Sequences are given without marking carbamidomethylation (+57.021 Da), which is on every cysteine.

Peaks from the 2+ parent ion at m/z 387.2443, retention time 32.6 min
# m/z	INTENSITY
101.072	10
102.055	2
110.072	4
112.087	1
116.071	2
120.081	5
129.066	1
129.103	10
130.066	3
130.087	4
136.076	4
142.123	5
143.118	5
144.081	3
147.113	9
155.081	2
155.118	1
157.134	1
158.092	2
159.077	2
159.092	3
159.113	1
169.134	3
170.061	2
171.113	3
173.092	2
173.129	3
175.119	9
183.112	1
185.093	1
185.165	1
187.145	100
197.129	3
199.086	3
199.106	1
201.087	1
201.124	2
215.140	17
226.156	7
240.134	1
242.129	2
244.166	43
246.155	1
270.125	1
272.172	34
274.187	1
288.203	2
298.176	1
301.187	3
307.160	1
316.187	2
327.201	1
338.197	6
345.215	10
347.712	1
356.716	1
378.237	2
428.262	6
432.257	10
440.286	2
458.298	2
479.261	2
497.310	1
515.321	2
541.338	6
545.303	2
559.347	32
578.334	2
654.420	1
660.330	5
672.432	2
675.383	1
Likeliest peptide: TITLTPK
Match confidence: confident
PTMs: none
Elemental formula: C35H64N8O11
Calculated mass: 772.4695 Da
Error: +5.9 ppm
Intensity explained: 59%
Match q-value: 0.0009
Neutral mass: 772.474 Da
Termini: one end was not made by the enzyme
Marked peaks: 147.113 y1 | 244.166 y2 | 345.215 y3 | 458.298 y4 | 559.347 y5 | 672.432 y6 | 215.140 b2 | 316.187 b3 | 129.103 y1-H2O | 130.087 y1-NH3 | 226.156 y2-H2O | 327.201 y3-H2O | 440.286 y4-H2O | 541.338 y5-H2O | 654.420 y6-H2O | 197.129 b2-H2O | 298.176 b3-H2O | 187.145 a2 | 378.237 parent-H2O^2

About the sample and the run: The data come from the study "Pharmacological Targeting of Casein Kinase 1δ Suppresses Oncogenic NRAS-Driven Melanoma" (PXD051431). The origin of the sample is Homo sapiens. The study asks how oncogenic NRAS Q61 mutants are stabilised in melanoma and identifies CK1δ and the deubiquitinase USP46 as regulators. Tandem affinity purification coupled to mass spectrometry was used to find interactors of FLAG-S-tagged NRAS Q61R and USP46, compared with an empty vector control, in melanoma cells. Sample details: strain: SK-MEL-103; material: cells; treatment: bait: empty vector (FLAG-S); extract: tandem affinity purification (anti-FLAG then S-protein). The peptides result from digestion with trypsin. Fragmentation: HCD; instrument: Q Exactive.